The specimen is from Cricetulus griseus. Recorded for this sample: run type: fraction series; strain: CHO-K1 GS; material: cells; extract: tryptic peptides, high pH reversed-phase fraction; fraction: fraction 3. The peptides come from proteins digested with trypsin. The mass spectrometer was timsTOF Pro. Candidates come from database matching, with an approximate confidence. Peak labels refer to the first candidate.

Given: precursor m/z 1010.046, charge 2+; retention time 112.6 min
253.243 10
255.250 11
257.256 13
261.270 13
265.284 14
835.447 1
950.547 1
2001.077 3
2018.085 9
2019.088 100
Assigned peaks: y(6) (950.547), b(5) (835.447), p (2019.088)
Best candidate: [TMTpro]-DTSNIFSPSDSLK[TMTpro] [tentative, 60%]
Neutral mass: 2018.077 Da